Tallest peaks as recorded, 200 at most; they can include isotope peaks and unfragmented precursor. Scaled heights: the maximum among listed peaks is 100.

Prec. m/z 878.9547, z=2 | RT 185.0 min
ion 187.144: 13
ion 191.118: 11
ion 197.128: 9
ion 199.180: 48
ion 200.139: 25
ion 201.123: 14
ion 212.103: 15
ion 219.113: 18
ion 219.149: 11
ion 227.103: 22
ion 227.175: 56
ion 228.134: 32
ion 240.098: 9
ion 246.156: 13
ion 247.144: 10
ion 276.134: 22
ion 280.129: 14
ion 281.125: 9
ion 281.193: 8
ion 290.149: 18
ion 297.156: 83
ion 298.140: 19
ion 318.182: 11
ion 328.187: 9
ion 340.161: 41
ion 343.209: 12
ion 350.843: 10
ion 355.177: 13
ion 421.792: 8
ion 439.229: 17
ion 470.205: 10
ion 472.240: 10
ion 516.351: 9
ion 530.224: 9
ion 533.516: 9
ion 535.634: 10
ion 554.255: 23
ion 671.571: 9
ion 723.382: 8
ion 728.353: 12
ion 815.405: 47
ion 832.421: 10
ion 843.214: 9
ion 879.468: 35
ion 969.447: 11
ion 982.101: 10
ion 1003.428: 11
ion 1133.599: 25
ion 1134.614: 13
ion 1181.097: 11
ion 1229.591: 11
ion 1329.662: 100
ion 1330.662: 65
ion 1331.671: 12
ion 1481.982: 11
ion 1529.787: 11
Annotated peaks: a2 = 200.139, b2 = 228.134, y2 = 246.156, b3-H2O = 297.156, b3-NH3 = 298.140, int. PAW = 355.177, y12 = 1329.662, y12 iso1 = 1330.662, y12 iso2 = 1331.671, y14 = 1529.787
Sequence: NLSIPAWLGEVMAEAR (about even)
Observed mass: 1755.895 Da

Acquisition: Sample from Chlorobaculum tepidum TLS. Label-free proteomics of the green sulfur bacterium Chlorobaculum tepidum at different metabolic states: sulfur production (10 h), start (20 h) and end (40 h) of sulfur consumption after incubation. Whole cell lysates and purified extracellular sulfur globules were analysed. Sample conditions: material: whole cell lysate; time: 40 hours post incubation. Proteolysis: trypsin. The method of fragmentation was HCD.